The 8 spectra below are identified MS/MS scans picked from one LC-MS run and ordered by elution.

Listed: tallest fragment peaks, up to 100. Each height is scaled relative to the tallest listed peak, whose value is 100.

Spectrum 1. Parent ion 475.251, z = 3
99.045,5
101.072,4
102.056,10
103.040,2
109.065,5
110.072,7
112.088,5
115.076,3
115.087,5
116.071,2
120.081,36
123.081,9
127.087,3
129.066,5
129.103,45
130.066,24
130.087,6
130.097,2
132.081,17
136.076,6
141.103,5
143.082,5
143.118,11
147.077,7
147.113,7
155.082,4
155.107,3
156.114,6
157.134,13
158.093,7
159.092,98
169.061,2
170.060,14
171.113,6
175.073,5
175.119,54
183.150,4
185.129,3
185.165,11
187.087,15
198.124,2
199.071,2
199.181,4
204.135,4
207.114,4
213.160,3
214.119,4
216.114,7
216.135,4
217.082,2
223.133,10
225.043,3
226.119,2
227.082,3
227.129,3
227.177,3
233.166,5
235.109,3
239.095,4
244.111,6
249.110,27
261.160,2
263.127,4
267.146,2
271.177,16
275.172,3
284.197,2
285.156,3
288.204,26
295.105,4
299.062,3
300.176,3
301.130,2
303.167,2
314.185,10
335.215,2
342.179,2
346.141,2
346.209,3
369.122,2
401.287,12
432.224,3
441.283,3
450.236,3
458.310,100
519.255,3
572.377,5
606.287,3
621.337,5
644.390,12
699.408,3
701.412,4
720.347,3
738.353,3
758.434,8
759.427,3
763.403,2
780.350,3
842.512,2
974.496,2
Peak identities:
| m/z | ion |
|---|---|
| 175.119 | y1 |
| 288.204 | y2 |
| 401.287 | y3 |
| 458.310 | y4 |
| 644.390 | y5 |
| 701.412 | y6 |
| 758.434 | y7 |
| 175.073 | b2 |
| 303.167 | b3 |
| 450.236 | b4 |
| 780.350 | b8 |
| 158.093 | y1-NH3 |
| 271.177 | y2-NH3 |
| 441.283 | y4-NH3 |
| 314.185 | y5-NH3^2+ |
| 285.156 | b3-H2O |
| 143.082 | b3-H2O^2+ |
| 432.224 | b4-H2O |
| 519.255 | b5-H2O |
| 147.077 | a2 |
| 275.172 | a3 |
| 143.118 | GI-CO internal |
| 171.113 | GI internal |
| 198.124 | SK-H2O internal |
| 199.071 | SE-H2O internal |
| 199.181 | II-CO internal |
| 207.114 | FS-CO internal |
| 216.114 | GW-CO internal |
| 216.135 | SK internal |
| 217.082 | SE internal |
| 227.177 | II internal |
| 235.109 | FS internal |
| 244.111 | GW internal |
| 284.197 | GII internal |
| 301.130 | GGW internal |
| 102.056 | imm(E) |
| 112.088 | imm(R-NH3) |
| 120.081 | imm(F) |
| 159.092 | imm(W) |
Best match: SSKFSEGGWGIIR
Chance of being right: 99%
PTMs: none; Bond coverage: 10 of 12; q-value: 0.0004; Organism: Nitrospira moscoviensis; Residues the ladder does not order: S5-E6

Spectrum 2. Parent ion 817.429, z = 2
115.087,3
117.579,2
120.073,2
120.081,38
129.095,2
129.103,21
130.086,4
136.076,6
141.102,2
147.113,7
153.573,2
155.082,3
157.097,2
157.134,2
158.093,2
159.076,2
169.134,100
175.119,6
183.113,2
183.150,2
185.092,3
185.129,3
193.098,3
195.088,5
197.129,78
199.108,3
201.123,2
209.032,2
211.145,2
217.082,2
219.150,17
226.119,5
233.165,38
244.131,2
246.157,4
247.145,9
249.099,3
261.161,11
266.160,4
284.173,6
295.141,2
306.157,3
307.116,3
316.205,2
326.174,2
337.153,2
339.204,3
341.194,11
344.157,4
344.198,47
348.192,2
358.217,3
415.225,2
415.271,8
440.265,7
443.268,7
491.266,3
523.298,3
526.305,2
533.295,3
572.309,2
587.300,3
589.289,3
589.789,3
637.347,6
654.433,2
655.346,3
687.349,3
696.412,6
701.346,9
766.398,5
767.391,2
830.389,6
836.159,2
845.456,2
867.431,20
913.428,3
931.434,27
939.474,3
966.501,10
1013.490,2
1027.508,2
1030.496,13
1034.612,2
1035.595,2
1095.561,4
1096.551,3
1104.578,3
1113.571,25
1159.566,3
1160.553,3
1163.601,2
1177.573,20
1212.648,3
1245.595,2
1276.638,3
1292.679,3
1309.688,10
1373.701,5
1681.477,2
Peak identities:
| m/z | ion |
|---|---|
| 147.113 | y1 |
| 284.173 | y2 |
| 341.194 | y3 |
| 440.265 | y4 |
| 587.300 | y5 |
| 701.346 | y6 |
| 830.389 | y7 |
| 931.434 | y8 |
| 1030.496 | y9 |
| 1177.573 | y10 |
| 589.289 | y10^2+ |
| 1276.638 | y11 |
| 1373.701 | y12 |
| 687.349 | y12^2+ |
| 261.161 | b2 |
| 358.217 | b3 |
| 129.103 | y1-H2O |
| 130.086 | y1-NH3 |
| 266.160 | y2-H2O |
| 523.298 | y5-CH4SO |
| 637.347 | y6-CH4SO |
| 867.431 | y8-CH4SO |
| 913.428 | y8-H2O |
| 966.501 | y9-CH4SO |
| 1013.490 | y9-NH3 |
| 1113.571 | y10-CH4SO |
| 1159.566 | y10-H2O |
| 1160.553 | y10-NH3 |
| 1212.648 | y11-CH4SO |
| 1309.688 | y12-CH4SO |
| 233.165 | a2 |
| 344.198 | PVF internal |
| 348.192 | FVT internal |
| 443.268 | PVFV internal |
| 120.081 | imm(F) |
| 589.789 | y10^2+ isotope |
Best match: FIPVFVTENM(+15.99)VGHK
Chance of being right: 99%
PTMs: oxidation on M10; Bond coverage: 12 of 13; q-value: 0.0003; Organism: Nitrospira moscoviensis; Residues the ladder does not order: F1-I2

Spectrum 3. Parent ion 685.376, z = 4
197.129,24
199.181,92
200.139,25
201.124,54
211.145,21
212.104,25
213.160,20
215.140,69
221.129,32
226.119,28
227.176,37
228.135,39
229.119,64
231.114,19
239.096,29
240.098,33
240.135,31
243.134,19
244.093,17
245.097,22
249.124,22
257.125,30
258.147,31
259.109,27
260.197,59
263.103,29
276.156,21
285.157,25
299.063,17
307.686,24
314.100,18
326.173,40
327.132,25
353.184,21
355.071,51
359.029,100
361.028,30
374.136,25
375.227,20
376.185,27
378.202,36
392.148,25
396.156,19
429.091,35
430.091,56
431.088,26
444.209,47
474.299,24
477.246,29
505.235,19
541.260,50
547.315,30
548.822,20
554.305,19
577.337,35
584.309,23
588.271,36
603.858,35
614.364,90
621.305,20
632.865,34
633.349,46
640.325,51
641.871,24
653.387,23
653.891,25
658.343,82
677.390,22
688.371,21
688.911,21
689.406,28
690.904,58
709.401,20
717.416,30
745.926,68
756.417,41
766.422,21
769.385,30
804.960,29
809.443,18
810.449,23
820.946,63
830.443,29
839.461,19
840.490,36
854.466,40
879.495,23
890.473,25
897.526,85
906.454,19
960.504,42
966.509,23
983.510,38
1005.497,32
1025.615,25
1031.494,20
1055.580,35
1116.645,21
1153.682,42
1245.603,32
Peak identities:
| m/z | ion |
|---|---|
| 260.197 | y2 |
| 840.490 | y8 |
| 897.526 | y9 |
| 1025.615 | y10 |
| 548.822 | y11^2+ |
| 1153.682 | y12 |
| 577.337 | y12^2+ |
| 690.904 | y14^2+ |
| 804.960 | y16^2+ |
| 756.417 | y22^3+ |
| 215.140 | b2 |
| 658.343 | b6 |
| 378.202 | b7^2+ |
| 854.466 | b8 |
| 983.510 | b9 |
| 1245.603 | b11 |
| 632.865 | y13-NH3^2+ |
| 197.129 | b2-H2O |
| 640.325 | b6-H2O |
| 257.125 | QGA internal |
| 285.157 | VQG internal |
| 326.173 | EPV internal |
| 374.136 | EFD-H2O internal |
| 376.185 | VEF internal |
| 392.148 | EFD internal |
| 444.209 | KEGE internal |
| 505.235 | EFDI internal |
| 588.271 | PVEFD internal |
Best match: TLKEGEPVEFDIVQGAKGPQAANVLK
Chance of being right: 99%
PTMs: none; Bond coverage: 15 of 25; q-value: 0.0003; Organism: Nitrospira moscoviensis; Residues the ladder does not order: T1-L2, K3-E4, G5-E6, V13-Q14, P19-V24, L25-K26

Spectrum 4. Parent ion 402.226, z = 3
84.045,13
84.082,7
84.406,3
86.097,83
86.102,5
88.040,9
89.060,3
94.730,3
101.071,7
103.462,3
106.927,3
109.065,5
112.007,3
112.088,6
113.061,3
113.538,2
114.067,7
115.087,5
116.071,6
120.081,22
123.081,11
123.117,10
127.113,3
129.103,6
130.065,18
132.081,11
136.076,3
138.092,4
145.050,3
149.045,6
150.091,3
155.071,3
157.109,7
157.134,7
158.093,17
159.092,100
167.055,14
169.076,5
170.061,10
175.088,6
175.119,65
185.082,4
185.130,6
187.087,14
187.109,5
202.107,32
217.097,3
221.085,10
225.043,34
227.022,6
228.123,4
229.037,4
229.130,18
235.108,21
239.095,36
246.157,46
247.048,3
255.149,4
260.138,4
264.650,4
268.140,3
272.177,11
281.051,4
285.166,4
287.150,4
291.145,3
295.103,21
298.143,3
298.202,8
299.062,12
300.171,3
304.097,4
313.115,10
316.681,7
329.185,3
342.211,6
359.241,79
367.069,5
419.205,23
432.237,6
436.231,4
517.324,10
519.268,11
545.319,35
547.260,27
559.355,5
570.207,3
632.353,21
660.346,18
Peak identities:
| m/z | ion |
|---|---|
| 175.119 | y1 |
| 246.157 | y2 |
| 359.241 | y3 |
| 545.319 | y4 |
| 419.205 | b3 |
| 547.260 | b4 |
| 660.346 | b5 |
| 157.109 | y1-H2O |
| 158.093 | y1-NH3 |
| 229.130 | y2-NH3 |
| 342.211 | y3-NH3 |
| 264.650 | y4-NH3^2+ |
| 88.040 | a1 |
| 235.108 | a2 |
| 519.268 | a4 |
| 632.353 | a5 |
| 157.134 | IA-CO internal |
| 185.130 | IA internal |
| 272.177 | LW-CO internal |
| 285.166 | RQ internal |
| 300.171 | LW internal |
| 432.237 | FRQ internal |
| 84.045 | imm(Q-NH3) |
| 86.097 | imm(L/I) |
| 101.071 | imm(Q) |
| 112.088 | imm(R-NH3) |
| 120.081 | imm(F) |
| 159.092 | imm(W) |
Best match: DFRQLWIAR
Chance of being right: 99%
PTMs: none; Bond coverage: 6 of 8; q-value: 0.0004; Organism: Nitrospira moscoviensis; Residues the ladder does not order: D1-R3

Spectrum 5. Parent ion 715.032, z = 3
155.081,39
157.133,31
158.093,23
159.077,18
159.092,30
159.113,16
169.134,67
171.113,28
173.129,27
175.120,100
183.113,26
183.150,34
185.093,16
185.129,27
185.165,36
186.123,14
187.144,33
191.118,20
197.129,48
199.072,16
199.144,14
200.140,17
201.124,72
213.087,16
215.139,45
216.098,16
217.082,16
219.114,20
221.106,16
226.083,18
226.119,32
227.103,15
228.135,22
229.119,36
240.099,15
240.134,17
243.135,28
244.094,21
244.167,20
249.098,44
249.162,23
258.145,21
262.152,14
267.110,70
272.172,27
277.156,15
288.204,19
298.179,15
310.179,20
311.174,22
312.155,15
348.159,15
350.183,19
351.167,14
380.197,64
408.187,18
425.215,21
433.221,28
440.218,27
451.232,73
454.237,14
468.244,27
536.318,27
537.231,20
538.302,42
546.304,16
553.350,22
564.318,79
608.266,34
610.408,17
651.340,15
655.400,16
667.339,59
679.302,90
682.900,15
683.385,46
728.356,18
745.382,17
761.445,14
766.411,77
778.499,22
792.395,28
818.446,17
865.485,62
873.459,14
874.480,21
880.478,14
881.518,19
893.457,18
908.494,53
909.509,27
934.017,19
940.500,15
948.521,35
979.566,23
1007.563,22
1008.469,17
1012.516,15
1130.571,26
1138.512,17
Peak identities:
| m/z | ion |
|---|---|
| 175.120 | y1 |
| 262.152 | y2 |
| 425.215 | y3 |
| 538.302 | y4 |
| 667.339 | y5 |
| 766.411 | y6 |
| 865.485 | y7 |
| 1012.516 | y8 |
| 267.110 | b2 |
| 380.197 | b3 |
| 451.232 | b4 |
| 226.119 | b4^2+ |
| 564.318 | b5 |
| 874.480 | b8 |
| 158.093 | y1-NH3 |
| 408.187 | y3-NH3 |
| 948.521 | y8-CH4SO |
| 873.459 | y15-H2O^2+ |
| 249.098 | b2-H2O |
| 433.221 | b4-H2O |
| 546.304 | b5-H2O |
| 536.318 | a5 |
| 311.174 | PVN internal |
| 440.218 | PVNE internal |
Best match: EHIALPVNEQM(+15.99)VVELYSR
Chance of being right: 99%
PTMs: oxidation on M11; Bond coverage: 13 of 17; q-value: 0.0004; Organism: Nitrospira moscoviensis; Residues the ladder does not order: E1-H2, P6-N8, E9-Q10

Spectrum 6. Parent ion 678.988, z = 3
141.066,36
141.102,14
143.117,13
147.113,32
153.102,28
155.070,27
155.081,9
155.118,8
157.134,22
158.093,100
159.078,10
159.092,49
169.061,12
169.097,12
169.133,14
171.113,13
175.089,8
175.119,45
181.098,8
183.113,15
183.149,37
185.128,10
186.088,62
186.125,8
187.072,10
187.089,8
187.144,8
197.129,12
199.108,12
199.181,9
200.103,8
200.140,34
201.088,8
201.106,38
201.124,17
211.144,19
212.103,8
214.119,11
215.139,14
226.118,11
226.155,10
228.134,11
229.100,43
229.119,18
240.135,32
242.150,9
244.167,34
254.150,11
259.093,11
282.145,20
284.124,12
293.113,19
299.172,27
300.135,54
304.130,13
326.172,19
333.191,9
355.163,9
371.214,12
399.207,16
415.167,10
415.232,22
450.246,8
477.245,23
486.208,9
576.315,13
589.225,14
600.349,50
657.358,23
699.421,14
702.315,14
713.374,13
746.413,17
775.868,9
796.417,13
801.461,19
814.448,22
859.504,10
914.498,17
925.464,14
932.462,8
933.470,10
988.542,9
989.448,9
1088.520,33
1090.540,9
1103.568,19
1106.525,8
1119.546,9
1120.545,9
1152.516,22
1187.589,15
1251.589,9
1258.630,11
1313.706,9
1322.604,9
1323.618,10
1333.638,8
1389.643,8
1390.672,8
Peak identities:
| m/z | ion |
|---|---|
| 147.113 | y1 |
| 333.191 | y2 |
| 477.245 | y4 |
| 576.315 | y5 |
| 713.374 | y6 |
| 989.448 | y8 |
| 1152.516 | y9 |
| 1251.589 | y10 |
| 1322.604 | y11 |
| 775.868 | y13^2+ |
| 186.088 | b2 |
| 299.172 | b3 |
| 796.417 | y7-CH4SO |
| 1088.520 | y9-CH4SO |
| 1187.589 | y10-CH4SO |
| 1258.630 | y11-CH4SO |
| 169.061 | b2-NH3 |
| 282.145 | b3-NH3 |
| 158.093 | a2 |
| 284.124 | DAP internal |
| 399.207 | PMAV internal |
| 415.167 | DAPM internal |
| 159.092 | imm(W) |
| 187.089 | b2 isotope |
| 1323.618 | y11 isotope |
Best match: NALDAPMAVYEM(+15.99)HVGSWK
Chance of being right: 99%
PTMs: oxidation on M12; Bond coverage: 12 of 17; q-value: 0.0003; Organism: Nitrospira moscoviensis; Residues the ladder does not order: N1-A2, D4-A5, P6-M7, E11-M12, G15-S16

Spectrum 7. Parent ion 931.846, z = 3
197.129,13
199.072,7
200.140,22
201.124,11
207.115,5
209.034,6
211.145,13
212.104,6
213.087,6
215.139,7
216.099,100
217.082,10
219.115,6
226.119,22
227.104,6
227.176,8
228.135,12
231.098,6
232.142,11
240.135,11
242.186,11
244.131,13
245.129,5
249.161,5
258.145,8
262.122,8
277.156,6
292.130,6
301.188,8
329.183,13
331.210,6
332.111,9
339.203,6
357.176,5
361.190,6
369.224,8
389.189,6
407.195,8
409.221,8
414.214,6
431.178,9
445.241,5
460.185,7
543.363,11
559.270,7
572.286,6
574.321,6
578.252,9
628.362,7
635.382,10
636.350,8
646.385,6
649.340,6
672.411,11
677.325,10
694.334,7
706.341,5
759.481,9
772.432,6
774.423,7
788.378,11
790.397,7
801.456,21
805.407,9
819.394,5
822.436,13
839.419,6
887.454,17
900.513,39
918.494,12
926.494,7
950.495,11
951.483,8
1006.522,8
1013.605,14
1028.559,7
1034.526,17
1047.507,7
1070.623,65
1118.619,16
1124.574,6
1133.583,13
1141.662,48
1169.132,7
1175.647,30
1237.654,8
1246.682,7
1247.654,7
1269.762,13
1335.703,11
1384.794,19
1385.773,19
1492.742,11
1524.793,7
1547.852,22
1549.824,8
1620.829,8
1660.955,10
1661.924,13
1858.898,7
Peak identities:
| m/z | ion |
|---|---|
| 232.142 | y2 |
| 331.210 | y3 |
| 543.363 | y5 |
| 672.411 | y6 |
| 801.456 | y7 |
| 900.513 | y8 |
| 1013.605 | y9 |
| 1070.623 | y10 |
| 1141.662 | y11 |
| 1269.762 | y12 |
| 635.382 | y12^2+ |
| 1384.794 | y13 |
| 1547.852 | y14 |
| 774.423 | y14^2+ |
| 1660.955 | y15 |
| 1169.132 | y21^2+ |
| 216.099 | b2 |
| 329.183 | b3 |
| 788.378 | b7 |
| 887.454 | b8 |
| 1034.526 | b9 |
| 1133.583 | b10 |
| 1246.682 | b11 |
| 199.072 | b2-NH3 |
| 301.188 | a3 |
| 1006.522 | a9 |
| 200.140 | KA internal |
| 217.082 | SE internal |
| 228.135 | NI internal |
| 242.186 | IK internal |
| 244.131 | DK internal |
| 249.161 | IY-CO internal |
| 277.156 | IY internal |
| 332.111 | SED internal |
| 407.195 | YDK internal |
| 431.178 | SEDV internal |
Best match: TNIKSEDVFVIYDKAGIVEEVLVGR
Chance of being right: 99%
PTMs: none; Bond coverage: 19 of 24; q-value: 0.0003; Organism: Nitrospira moscoviensis; Residues the ladder does not order: T1-N2, S5-D7, V21-L22, G24-R25

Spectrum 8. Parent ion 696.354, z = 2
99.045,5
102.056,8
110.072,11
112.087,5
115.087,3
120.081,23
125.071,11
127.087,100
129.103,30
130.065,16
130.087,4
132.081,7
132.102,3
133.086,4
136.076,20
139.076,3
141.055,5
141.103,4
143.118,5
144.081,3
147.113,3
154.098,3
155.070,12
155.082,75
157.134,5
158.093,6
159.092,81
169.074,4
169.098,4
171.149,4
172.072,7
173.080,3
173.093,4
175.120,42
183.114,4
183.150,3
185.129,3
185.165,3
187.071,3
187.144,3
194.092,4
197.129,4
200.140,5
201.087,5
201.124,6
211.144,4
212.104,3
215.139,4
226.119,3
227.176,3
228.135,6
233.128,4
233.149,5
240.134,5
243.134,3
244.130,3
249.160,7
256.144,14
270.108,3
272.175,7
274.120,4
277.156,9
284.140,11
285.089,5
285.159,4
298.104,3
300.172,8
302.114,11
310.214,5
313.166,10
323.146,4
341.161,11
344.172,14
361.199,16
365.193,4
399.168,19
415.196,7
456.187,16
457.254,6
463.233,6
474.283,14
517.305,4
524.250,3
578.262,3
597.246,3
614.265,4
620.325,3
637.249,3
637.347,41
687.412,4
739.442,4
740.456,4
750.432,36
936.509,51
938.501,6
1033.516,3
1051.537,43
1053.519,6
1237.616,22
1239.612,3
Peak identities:
| m/z | ion |
|---|---|
| 175.120 | y1 |
| 361.199 | y2 |
| 474.283 | y3 |
| 637.347 | y4 |
| 750.432 | y5 |
| 936.509 | y6 |
| 1051.537 | y7 |
| 1237.616 | y8 |
| 155.082 | b2 |
| 341.161 | b3 |
| 456.187 | b4 |
| 158.093 | y1-NH3 |
| 344.172 | y2-NH3 |
| 457.254 | y3-NH3 |
| 620.325 | y4-NH3 |
| 127.087 | a2 |
| 313.166 | a3 |
| 249.160 | LY-CO internal |
| 256.144 | PW-CO internal |
| 272.175 | WL-CO internal |
| 274.120 | WD-CO internal |
| 277.156 | LY internal |
| 284.140 | PW internal |
| 300.172 | WL internal |
| 302.114 | WD internal |
| 399.168 | PWD internal |
| 415.196 | DWL internal |
| 463.233 | WLY internal |
| 578.262 | DWLY internal |
| 112.087 | imm(R-NH3) |
| 136.076 | imm(Y) |
| 159.092 | imm(W) |
Best match: GPWDWLYLWR
Chance of being right: 99%
PTMs: none; Bond coverage: 8 of 9; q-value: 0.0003; Organism: Nitrospira moscoviensis; Residues the ladder does not order: G1-P2

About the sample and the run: Material from Nitrospira moscoviensis was analysed. The peptides come from proteins digested with trypsin. Analysis was carried out on Q Exactive.